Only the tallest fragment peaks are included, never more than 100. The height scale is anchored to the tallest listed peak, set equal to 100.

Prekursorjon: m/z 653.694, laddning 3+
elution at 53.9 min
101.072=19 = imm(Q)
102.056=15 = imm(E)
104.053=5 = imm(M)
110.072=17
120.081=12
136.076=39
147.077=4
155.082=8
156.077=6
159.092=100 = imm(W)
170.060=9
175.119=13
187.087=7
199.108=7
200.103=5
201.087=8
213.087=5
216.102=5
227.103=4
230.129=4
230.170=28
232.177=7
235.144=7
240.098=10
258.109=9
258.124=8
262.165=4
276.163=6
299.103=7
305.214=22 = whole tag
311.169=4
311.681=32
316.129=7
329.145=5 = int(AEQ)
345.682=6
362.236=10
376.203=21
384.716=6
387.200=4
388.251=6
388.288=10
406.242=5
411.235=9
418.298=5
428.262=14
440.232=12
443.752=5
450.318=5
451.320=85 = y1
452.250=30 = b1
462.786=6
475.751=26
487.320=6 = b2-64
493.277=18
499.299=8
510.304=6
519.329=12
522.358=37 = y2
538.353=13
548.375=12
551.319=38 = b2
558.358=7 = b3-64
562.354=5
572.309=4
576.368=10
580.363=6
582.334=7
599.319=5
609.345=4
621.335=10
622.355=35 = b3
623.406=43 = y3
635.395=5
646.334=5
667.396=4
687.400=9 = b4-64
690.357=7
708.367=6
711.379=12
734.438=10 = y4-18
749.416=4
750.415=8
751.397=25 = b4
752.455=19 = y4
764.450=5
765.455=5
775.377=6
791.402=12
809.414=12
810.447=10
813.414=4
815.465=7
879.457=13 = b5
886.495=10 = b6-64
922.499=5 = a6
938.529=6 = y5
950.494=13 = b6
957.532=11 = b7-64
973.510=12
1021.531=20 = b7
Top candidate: (tmtpro)-M(ox)VAEQAAWETAK(tmtpro) [90%]
Elemental formula: C74[13C]14H141N17[15N]4O26S
Calculated monoisotopic mass: 1958.0428 Da
Share of listed intensity explained: 47%
Bond coverage: 11 of 11
Measured neutral mass: 1958.060 Da

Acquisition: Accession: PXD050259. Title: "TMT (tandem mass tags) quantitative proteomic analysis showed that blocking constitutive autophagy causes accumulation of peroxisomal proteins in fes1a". The analysed material came from Arabidopsis thaliana. Recorded for this sample: material: seedlings; medium: MS solid medium. Protein digestion was performed with trypsin. Spectra were acquired by HCD fragmentation; the instrument was Q Exactive HF.